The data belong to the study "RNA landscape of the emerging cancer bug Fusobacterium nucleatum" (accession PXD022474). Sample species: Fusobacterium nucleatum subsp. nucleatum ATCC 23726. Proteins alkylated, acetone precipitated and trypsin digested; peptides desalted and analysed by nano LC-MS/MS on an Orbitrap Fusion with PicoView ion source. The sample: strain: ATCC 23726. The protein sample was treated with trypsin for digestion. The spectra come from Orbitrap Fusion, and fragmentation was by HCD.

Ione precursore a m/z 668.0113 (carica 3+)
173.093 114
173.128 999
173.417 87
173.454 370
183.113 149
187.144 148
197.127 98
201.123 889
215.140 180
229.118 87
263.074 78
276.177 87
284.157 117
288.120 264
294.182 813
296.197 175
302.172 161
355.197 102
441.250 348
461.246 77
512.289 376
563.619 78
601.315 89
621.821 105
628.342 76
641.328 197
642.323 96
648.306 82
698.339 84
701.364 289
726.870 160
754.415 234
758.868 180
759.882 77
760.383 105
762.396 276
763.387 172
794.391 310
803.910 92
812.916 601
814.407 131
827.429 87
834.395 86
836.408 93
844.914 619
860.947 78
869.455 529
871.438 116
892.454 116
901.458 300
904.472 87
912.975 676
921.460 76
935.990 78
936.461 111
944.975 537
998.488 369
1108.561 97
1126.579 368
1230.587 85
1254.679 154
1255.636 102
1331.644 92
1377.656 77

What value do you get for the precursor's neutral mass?
From (m/z − 1.00728) × 3 we get 2001.012 Da.

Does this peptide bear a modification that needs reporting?
Yes, record oxidation on M7.

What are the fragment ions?
internal-TA: 173.093
a2: 173.128
b2-H2O: 183.113
internal-LT-CO: 187.144
internal-LT-H2O: 197.127
b2: 201.123
internal-LT: 215.140
internal-DI: 229.118
internal-TAD: 288.120
y2: 294.182
b3-H2O: 296.197
internal-SLT: 302.172
y3: 441.250
y4: 512.289
b6: 601.315
y5: 641.328
y11++: 701.364
y12-CH4SO++: 726.870
y6: 754.415
y12++: 758.868
y13-CH4SO++: 762.396
y13++: 794.391
y14-CH4SO++: 812.916
y14-NH3++: 836.408
y14++: 844.914
y15-CH4SO++: 869.455
y15-H2O++: 892.454
y15++: 901.458
y16-CH4SO++: 912.975
y16-NH3++: 936.461
y16++: 944.975
y8: 998.488
y9-H2O: 1108.561
y9: 1126.579
y10: 1254.679

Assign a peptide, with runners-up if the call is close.
ISLTADM(+15.99)KKEDIEAFFK
Probability: 99%

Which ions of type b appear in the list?
b2 and b6.

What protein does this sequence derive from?
8-amino-7-oxononanoate synthase (bioF, D5RDM5), residues 349 to 365.

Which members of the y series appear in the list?
y2, y3, y4, y5, y6, y8, y9, y10, y11, y12, y13, y14, y15 and y16.